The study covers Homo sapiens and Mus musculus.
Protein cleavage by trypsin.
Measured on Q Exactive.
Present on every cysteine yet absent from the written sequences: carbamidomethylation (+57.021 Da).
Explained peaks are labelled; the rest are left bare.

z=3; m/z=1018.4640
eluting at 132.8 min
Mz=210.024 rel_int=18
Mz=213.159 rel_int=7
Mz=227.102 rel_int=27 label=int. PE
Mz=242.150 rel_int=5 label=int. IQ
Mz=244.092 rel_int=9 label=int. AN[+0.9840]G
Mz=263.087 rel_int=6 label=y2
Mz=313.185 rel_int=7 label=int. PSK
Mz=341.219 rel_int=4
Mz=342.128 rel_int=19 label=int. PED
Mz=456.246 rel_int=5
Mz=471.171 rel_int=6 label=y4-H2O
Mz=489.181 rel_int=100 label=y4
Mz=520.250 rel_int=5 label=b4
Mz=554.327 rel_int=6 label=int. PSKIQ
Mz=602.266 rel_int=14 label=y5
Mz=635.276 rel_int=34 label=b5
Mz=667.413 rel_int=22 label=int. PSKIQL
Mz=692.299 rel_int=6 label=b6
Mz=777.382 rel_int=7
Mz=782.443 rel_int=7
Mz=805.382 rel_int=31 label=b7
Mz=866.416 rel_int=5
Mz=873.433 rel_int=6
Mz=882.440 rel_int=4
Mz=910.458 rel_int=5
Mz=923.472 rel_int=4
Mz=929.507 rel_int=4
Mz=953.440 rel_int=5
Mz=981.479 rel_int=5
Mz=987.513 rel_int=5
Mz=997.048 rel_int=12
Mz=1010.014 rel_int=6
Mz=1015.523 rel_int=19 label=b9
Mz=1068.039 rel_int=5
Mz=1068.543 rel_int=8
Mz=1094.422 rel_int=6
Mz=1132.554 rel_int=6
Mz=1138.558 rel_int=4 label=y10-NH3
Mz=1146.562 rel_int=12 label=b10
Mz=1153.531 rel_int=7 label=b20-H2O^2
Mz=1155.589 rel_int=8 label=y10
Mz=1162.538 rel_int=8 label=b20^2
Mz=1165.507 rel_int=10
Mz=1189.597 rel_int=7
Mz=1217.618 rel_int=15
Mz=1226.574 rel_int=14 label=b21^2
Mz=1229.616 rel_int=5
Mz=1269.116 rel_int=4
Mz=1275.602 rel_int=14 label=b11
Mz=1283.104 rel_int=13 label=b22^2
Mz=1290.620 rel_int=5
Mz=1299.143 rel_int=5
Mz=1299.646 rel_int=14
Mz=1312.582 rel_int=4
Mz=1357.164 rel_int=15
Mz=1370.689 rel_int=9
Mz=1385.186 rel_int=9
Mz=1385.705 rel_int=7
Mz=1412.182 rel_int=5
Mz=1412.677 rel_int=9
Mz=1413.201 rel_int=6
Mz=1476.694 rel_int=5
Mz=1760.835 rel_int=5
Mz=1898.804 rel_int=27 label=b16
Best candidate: YREAN[+0.9840]GLPIMESNCFDPSKIQLPEDE
Probability: 98%
PTMs: deamidation on N5
Mass error: -3.0 ppm
Intensity explained: 61%
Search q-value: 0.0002
From protein: NADH dehydrogenase [ubiquinone] 1 beta subcomplex subunit 11, mitochondrial (NDUFB11, Q9NX14)
Residues: 128-153
Organism: Homo sapiens